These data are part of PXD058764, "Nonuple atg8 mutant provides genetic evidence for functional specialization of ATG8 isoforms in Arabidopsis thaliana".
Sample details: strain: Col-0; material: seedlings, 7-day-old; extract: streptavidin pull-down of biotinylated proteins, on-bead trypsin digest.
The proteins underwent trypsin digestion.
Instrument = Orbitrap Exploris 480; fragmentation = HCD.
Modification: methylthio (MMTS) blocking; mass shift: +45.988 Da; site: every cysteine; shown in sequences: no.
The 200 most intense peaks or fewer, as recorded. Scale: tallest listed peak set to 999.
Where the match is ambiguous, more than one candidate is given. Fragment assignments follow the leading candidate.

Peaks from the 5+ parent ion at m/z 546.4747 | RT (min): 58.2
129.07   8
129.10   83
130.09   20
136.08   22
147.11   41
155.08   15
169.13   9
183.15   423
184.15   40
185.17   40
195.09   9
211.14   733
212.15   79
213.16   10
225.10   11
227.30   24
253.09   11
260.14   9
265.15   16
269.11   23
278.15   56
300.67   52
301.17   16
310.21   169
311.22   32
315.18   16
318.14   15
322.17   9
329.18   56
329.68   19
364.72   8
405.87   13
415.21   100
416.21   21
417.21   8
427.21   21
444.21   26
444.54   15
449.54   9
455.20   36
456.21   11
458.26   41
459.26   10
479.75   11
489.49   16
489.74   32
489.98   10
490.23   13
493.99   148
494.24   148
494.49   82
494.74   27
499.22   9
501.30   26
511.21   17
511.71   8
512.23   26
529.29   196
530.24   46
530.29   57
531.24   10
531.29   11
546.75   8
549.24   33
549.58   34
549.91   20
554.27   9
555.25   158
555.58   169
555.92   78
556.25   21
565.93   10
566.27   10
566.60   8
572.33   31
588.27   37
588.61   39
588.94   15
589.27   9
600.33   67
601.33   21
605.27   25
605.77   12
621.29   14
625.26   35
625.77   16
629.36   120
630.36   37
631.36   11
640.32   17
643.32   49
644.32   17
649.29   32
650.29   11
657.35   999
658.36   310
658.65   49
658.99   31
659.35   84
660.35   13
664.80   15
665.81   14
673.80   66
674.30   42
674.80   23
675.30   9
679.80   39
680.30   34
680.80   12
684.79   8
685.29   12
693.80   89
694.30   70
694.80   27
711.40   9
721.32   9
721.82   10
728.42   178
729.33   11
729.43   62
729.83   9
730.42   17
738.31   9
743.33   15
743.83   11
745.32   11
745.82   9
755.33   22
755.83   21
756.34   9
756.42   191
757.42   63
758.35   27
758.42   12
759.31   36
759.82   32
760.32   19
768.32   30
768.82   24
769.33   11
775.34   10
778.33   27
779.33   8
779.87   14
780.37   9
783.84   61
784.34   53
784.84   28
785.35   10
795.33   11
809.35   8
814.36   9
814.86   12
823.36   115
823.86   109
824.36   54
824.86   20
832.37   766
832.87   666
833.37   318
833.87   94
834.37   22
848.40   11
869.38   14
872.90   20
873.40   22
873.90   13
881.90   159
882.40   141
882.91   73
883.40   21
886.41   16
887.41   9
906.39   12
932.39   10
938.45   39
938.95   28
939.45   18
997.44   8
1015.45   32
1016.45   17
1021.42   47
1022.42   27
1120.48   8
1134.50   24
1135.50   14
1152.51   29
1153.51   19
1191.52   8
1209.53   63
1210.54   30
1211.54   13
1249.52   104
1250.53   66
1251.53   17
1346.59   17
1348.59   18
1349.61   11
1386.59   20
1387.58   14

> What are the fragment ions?
147.11 y1; 278.15 y2; 415.21 y3; 530.24 y4; 643.32 y5; 322.17 y5²⁺; 758.35 y6; 886.41 y7; 1015.45 y8; 1152.51 y9; 1209.53 y10; 605.27 y10²⁺; 1346.59 y11; 673.80 y11²⁺; 449.54 y11³⁺; 755.33 y12²⁺; 783.84 y13²⁺; 832.37 y14²⁺; 555.25 y14³⁺; 881.90 y15²⁺; 588.27 y15³⁺; 938.45 y16²⁺; 458.26 b4; 529.29 b5; 265.15 b5²⁺; 600.33 b6; 300.67 b6²⁺; 657.35 b7; 329.18 b7²⁺; 756.42 b8; 129.10 y1-H2O; 130.09 y1-NH3; 260.14 y2-H2O; 512.23 y4-H2O; 869.38 y7-NH3; 997.44 y8-H2O; 499.22 y8-H2O²⁺; 1134.50 y9-H2O; 1191.52 y10-H2O; 664.80 y11-H2O²⁺; 823.36 y14-H2O²⁺; 872.90 y15-H2O²⁺; 640.32 b7-NH3; 501.30 a5; 572.33 a6; 629.36 a7; 728.42 a8; 129.07 int(GA); 155.08 int(PG); 183.15 int(PL-CO); 185.17 int(LV-CO); 195.09 int(HG); 211.14 int(PL); 213.16 int(LV); 225.10 int(DH-CO); 253.09 int(DH); 269.11 int(HM); 310.21 int(VPL); 318.14 int(PGY); 417.21 int(VPGY); 455.20 int(PGYH); 649.29 int(PGYHGH); 136.08 imm(Y); 184.15 int(PL-CO)+i; 212.15 int(PL)+i; 301.17 b6²⁺+i; 311.22 int(VPL)+i; 329.68 b7²⁺+i; 416.21 y3+i; 456.21 int(PGYH)+i; 459.26 b4+i; 530.29 b5+i; 531.24 y4+i; 555.58 y14³⁺+i; 555.92 y14³⁺+2i; 556.25 y14³⁺+3i; 588.61 y15³⁺+i; 588.94 y15³⁺+2i; 589.27 y15³⁺+3i; 601.33 b6+i; 605.77 y10²⁺+i; 630.36 a7+i; 631.36 a7+2i; 644.32 y5+i; 650.29 int(PGYHGH)+i; 658.36 b7+i; 659.35 b7+2i; 660.35 b7+3i; 674.30 y11²⁺+i; 674.80 y11²⁺+2i; 675.30 y11²⁺+3i; 729.43 a8+i; 730.42 a8+2i; 755.83 y12²⁺+i; 757.42 b8+i; 758.42 b8+2i; 784.34 y13²⁺+i; 784.84 y13²⁺+2i; 785.35 y13²⁺+3i; 823.86 y14-H2O²⁺+i; 824.36 y14-H2O²⁺+2i; 824.86 y14-H2O²⁺+3i; 832.87 y14²⁺+i; 833.37 y14²⁺+2i; 833.87 y14²⁺+3i; 873.40 y15-H2O²⁺+i; 873.90 y15-H2O²⁺+2i; 882.40 y15²⁺+i; 882.91 y15²⁺+2i; 883.40 y15²⁺+3i; 887.41 y7+i; 938.95 y16²⁺+i; 939.45 y16²⁺+2i; 1016.45 y8+i; 1135.50 y9-H2O+i; 1153.51 y9+i; 1210.54 y10+i; 1211.54 y10+2i

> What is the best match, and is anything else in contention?
RIMGAAGVPLVPGYHGHEQDIDHMK - 99%

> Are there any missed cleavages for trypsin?
Yes, 1; the enzyme did not cut after R1.

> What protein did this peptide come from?
Methylcrotonoyl-CoA carboxylase subunit alpha, mitochondrial (MCCA, Q42523), residues 157 to 181 (shared; other genes: 2).

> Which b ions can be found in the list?
b4, b5, b6, b7 and b8.

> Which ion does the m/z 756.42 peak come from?
At m/z 756.42 the ion is b8, which denotes the first 8 residues (RIMGAAGV), charge 1+.